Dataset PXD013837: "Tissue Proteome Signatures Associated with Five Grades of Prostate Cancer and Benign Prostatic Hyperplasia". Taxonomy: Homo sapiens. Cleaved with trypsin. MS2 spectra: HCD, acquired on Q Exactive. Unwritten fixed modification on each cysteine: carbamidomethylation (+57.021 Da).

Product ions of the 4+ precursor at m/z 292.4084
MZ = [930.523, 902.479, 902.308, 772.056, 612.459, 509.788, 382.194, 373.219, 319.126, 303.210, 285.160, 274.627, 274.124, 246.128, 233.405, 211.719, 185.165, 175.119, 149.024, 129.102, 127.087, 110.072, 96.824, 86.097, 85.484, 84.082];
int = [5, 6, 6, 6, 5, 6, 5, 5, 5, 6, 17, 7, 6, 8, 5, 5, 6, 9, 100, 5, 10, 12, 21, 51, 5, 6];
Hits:
1. CIIPNHEKR - 98%
Chemical formula: C49H83N17O14S; Matched intensity: 37%; Backbone bonds with an ion: 4 of 8; Neutral mass: 1165.604 Da
Fragment assignments: y1 = 175.12, y2 = 303.21, y4(2+) = 285.16, b2 = 274.12, y6-NH3(2+) = 382.19, a2 = 246.13, immonium K-NH3 = 84.08, immonium L/I = 86.10, immonium H = 110.07